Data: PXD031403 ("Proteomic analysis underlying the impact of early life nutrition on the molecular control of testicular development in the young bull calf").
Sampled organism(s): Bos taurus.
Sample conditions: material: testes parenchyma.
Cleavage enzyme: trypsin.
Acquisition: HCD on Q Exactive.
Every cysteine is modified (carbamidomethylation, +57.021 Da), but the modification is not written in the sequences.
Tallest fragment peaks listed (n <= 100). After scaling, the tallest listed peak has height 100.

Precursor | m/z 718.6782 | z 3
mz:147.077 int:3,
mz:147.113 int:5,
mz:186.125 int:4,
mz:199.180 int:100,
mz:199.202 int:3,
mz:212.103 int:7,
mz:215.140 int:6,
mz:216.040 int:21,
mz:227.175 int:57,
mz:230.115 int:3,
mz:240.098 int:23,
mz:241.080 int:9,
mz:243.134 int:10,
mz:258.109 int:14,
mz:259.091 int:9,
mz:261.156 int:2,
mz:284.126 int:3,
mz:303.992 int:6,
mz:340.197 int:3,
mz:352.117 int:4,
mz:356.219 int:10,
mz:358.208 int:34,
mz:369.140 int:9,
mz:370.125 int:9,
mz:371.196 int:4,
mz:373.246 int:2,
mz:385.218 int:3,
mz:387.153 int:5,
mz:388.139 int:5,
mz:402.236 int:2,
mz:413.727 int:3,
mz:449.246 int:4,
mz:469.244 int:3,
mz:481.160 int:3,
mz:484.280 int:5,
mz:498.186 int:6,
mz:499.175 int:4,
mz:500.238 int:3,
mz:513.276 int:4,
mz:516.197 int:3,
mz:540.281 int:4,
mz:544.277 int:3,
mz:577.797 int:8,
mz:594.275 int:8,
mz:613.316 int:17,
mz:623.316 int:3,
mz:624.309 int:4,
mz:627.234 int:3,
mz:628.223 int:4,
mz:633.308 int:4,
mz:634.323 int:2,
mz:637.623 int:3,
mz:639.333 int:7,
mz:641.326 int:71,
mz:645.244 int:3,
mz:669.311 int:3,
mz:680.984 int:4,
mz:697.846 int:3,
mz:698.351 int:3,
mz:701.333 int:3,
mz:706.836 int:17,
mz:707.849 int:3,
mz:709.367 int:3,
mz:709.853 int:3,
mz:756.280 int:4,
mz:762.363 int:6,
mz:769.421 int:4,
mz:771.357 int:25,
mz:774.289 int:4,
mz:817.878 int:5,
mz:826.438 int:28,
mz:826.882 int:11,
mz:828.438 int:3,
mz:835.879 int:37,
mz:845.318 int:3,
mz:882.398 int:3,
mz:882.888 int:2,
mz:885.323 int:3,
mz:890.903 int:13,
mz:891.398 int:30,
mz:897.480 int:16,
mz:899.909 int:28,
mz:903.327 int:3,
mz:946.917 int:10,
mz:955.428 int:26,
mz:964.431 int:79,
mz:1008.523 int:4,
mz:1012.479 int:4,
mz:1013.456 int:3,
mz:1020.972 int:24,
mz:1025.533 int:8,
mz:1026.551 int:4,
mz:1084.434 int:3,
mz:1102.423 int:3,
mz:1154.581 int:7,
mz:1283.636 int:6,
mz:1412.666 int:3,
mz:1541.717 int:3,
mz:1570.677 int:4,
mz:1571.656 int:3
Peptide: ILEQEEEEEQAGKPGEPNK (99%)
PTMs: none
Molecular formula: C90H144N24O37
Calculated monoisotopic mass: 2153.0124 Da
Mass error: +0.2 ppm
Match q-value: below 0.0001
Source protein: Serrate RNA effector molecule homolog (SRRT, A4IFB1)
Location: 267-285
Order taken from the database: G15-E16
Assignments: 147.113 is y1+, 186.125 is int. GK, 199.180 is a2+, 212.103 is int. PN, 215.140 is int. LE-CO, 227.175 is b2+, 230.115 is int. EQ-CO, 240.098 is int. EQ-H2O, 241.080 is int. EE-H2O, 243.134 is int. LE, 258.109 is int. EQ, 259.091 is int. EE, 261.156 is y2+, 284.126 is int. PGE, 340.197 is y3-H2O+, 356.219 is b3+, 358.208 is y3+, 369.140 is int. EQE-H2O, 371.196 is int. LEQ, 385.218 is y7++, 387.153 is int. EQE, 413.727 is y8++, 449.246 is y9++, 469.244 is y4-H2O+, 484.280 is b4+, 500.238 is int. LEQE, 513.276 is y10++, 516.197 is int. EQEE, 544.277 is y5+, 577.797 is y11++, 613.316 is b5+, 623.316 is y6-H2O+, 633.308 is y12-H2O++, 641.326 is y6+, 680.984 is y18+++, 706.836 is y13++, 769.421 is y7+, 771.357 is y14++, 826.438 is y8+, 826.882 is y15-H2O++, 835.879 is y15++, 890.903 is y16-H2O++, 891.398 is y16-NH3++, 897.480 is y9+, 899.909 is y16++, 955.428 is y17-H2O++, 964.431 is y17++, 1008.523 is y10-NH3+, 1020.972 is y18++, 1025.533 is y10+, 1154.581 is y11+, 1283.636 is y12+, 1412.666 is y13+, 1541.717 is y14+